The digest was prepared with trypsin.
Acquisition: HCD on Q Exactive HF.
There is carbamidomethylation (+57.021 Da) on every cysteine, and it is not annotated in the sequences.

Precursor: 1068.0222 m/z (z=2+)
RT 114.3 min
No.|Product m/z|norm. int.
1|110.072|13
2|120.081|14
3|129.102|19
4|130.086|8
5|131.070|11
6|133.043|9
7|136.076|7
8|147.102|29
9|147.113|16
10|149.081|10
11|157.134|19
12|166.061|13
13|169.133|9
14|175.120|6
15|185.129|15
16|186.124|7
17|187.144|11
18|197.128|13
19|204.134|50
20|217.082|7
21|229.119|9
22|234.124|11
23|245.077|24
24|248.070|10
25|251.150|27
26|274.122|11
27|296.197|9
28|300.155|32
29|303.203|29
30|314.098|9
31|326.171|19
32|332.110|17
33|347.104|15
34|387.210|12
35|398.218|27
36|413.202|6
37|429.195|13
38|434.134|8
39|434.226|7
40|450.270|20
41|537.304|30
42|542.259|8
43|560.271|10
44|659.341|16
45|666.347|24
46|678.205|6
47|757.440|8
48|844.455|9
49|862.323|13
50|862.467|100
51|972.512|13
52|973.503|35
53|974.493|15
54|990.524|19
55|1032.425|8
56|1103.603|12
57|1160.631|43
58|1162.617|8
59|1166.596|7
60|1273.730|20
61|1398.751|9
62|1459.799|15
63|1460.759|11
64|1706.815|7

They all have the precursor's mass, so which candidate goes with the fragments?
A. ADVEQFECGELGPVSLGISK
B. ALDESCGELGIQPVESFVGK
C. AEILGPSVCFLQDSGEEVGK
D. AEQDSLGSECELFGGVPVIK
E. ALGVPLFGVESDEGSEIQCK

Candidate B. Matches among the b and y ions: 1 for A, 16 for B, 3 for C, 1 for D and 2 for E.

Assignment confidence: very strong, 99%
Fragment assignments:
- 120.08: Imm-F
- 129.10: y1-H2O
- 130.09: y1-NH3
- 133.04: Imm-C(cam)
- 147.11: y1
- 157.13: a2
- 169.13: internal PV-CO
- 185.13: b2
- 186.12: y2-H2O
- 197.13: internal PV
- 204.13: y2
- 217.08: internal ES
- 229.12: internal LD
- 245.08: internal DE
- 248.07: internal SC
- 300.16: b3
- 303.20: y3
- 314.10: internal DES-H2O
- 326.17: internal PVE
- 332.11: internal DES
- 347.10: internal CGE
- 413.20: internal PVES
- 429.20: b4
- 434.13: internal ESCG
- 450.27: y4
- 537.30: y5
- 560.27: internal PVESF
- 659.34: internal PVESFV
- 666.35: y6
- 844.46: y8-H2O
- 862.32: b8
- 862.47: y8
- 972.51: y9-H2O
- 973.50: y9-NH3
- 990.52: y9
- 1032.43: b10
- 1103.60: y10
- 1160.63: y11
- 1273.73: y12